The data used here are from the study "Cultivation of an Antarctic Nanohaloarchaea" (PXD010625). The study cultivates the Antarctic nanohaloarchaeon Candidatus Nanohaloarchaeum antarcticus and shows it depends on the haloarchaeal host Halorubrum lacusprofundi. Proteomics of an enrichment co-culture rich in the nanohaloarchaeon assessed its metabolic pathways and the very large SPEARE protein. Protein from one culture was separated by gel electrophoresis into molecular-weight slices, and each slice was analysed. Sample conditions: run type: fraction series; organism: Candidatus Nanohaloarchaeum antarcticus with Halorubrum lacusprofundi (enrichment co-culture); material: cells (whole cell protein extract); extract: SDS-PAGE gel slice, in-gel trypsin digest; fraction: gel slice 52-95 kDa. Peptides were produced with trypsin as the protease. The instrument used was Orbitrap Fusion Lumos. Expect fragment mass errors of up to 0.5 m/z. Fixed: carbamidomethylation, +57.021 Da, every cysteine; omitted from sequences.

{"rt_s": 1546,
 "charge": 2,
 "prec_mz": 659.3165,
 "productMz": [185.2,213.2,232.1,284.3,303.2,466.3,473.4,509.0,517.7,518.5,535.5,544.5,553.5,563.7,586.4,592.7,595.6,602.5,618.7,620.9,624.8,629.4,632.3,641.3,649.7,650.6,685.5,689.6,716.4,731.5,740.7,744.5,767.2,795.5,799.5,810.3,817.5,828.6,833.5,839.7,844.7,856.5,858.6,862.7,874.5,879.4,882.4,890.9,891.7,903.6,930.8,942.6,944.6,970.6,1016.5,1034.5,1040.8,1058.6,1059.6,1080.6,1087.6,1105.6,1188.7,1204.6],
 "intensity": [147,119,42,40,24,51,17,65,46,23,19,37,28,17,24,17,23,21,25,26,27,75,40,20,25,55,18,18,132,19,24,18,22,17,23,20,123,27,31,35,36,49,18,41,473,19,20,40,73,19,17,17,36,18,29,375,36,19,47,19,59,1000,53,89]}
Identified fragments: 232.1 y2 | 303.2 y3 | 466.3 y4 | 629.4 y5 | 716.4 y6 | 817.5 y7 | 874.5 y8 | 1034.5 y9 | 1105.6 y10 | 553.5 y10²⁺ | 1204.6 y11 | 213.2 b2 | 284.3 b3 | 602.5 b6 | 799.5 y7-H2O | 856.5 y8-H2O | 1016.5 y9-H2O | 1087.6 y10-H2O | 185.2 a2
Candidates:
  IVACGTSYYAGR (99%)
PTMs: only the fixed ones
Molecular formula: C57H88N16O18S
Calculated mass: 1316.6183 Da
Bonds covered: 10 of 11
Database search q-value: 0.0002
Neutral mass: 1316.618 Da
Stretches of unproven order: G11-R12